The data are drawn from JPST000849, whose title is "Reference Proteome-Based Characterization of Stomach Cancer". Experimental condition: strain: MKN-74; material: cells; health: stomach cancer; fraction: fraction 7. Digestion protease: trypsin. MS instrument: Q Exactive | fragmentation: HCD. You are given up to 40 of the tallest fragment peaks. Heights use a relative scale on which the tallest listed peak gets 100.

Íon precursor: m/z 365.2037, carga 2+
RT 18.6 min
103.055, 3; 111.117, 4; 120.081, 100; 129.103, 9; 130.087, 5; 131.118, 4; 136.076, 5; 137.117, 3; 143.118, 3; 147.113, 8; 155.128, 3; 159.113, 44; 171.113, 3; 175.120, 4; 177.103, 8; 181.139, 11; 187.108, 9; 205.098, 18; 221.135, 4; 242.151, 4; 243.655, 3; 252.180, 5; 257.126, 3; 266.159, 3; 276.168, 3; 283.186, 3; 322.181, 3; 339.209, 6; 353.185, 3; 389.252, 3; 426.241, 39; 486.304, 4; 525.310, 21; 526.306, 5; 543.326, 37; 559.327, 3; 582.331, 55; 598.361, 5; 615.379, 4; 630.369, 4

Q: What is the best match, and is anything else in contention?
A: FGVSTGR[Label:13C(6)] (0.99)

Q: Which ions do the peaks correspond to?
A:
120.081 immonium F
582.331 y6
159.113 VS-CO internal
426.241 y4
525.310 y5
205.098 b2
181.139 y1
187.108 VS internal
177.103 a2
339.209 y3
221.135 y2-NH3
322.181 y3-NH3
276.168 a3

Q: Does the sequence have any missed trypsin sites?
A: Count: 0.

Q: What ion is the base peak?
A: The ion immonium F accounts for m/z 120.081: the immonium ion of phenylalanine.

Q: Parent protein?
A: Neuroblast differentiation-associated protein AHNAK (AHNAK, Q09666), residues 314 to 320.